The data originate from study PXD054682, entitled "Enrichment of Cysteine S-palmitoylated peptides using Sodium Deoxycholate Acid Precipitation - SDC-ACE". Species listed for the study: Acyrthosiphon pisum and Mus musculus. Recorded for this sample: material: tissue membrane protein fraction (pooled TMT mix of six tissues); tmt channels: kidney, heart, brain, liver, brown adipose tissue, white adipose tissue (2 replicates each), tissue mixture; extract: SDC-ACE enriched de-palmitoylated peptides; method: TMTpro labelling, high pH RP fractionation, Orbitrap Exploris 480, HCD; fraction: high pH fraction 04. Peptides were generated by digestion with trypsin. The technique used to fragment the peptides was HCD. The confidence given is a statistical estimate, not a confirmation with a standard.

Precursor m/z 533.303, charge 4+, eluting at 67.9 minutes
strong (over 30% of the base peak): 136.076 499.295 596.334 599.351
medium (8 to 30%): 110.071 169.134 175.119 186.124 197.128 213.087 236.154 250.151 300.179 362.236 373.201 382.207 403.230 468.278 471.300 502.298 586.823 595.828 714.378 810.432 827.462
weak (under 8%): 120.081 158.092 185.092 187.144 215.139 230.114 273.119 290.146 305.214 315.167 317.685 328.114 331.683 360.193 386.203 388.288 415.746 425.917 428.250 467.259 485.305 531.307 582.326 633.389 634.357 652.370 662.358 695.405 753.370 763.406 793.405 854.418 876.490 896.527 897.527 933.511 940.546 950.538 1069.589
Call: GHYTIGK(tmtpro)EIIDPVLDR (prob. 99%)
Chemical formula: C90[13C]7H157N23[15N]2O28
Calculated mass: 2129.1805 Da
Organism: Mus musculus
Order not fixed by the main ion series: G1-K7
Interpreted peaks: 175.119 is y1 +R | 290.146 is y2 +D | 403.230 is y3 +L | 502.298 is y4 +V | 599.351 is y5 +P | 300.179 is y5++ | 714.378 is y6 +D | 827.462 is y7 +I | 940.546 is y8 +I | 1069.589 is y9 +E | 531.307 is b7++ | 595.828 is b8++ +E | 652.370 is b9++ +I | 158.092 is y1-NH3 | 273.119 is y2-NH3 | 386.203 is y3-NH3 | 582.326 is y5-NH3 | 810.432 is y7-NH3 | 586.823 is b8-H2O++ | 169.134 is PV-CO internal | 185.092 is DP-CO internal | 187.144 is TI-CO internal | 197.128 is PV internal | 213.087 is DP internal | 215.139 is TI internal | 110.071 is immonium H | 136.076 is immonium Y | 305.214 is intact tag